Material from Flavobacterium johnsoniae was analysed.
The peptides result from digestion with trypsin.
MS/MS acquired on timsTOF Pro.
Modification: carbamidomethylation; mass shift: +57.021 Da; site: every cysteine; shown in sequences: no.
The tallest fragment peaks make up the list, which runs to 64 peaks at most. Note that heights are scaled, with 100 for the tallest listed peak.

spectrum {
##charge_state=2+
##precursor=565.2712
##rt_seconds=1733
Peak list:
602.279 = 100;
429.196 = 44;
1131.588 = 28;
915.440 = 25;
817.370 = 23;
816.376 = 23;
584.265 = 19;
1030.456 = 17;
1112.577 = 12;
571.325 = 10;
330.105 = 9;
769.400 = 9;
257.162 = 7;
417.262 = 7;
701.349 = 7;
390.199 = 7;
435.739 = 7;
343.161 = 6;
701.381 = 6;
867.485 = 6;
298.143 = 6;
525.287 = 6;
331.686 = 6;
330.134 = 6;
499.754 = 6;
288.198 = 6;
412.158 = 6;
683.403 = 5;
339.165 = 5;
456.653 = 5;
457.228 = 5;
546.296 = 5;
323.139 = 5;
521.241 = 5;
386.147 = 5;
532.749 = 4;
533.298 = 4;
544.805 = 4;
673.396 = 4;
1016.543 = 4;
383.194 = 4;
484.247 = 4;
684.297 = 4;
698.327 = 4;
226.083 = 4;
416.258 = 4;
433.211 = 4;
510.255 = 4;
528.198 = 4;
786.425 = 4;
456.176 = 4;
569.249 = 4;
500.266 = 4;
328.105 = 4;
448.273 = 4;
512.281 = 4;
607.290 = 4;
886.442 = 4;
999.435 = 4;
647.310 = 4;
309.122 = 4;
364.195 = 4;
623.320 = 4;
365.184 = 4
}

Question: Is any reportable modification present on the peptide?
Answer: No, there is none to report.

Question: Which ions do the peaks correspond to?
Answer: y4 (390.199); y6 (602.279); y7 (701.349); y8 (816.376); y9 (915.440); y10 (1030.456); b4 (429.196); y3-H2O (257.162); y6-H2O (584.265); b5-H2O (510.255); int. PDDAG (456.176)

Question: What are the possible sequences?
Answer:
1. VDVDVPDDAGK (confidence 99%)

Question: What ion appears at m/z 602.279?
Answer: It is y6 at m/z 602.279: the last 6 residues (PDDAGK), charge 1+.

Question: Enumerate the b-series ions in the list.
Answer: b4.

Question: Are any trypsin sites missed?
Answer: No missed sites.

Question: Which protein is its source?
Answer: TonB-dependent receptor, plug (Fjoh_3179, A5FF33), residues 284 to 294.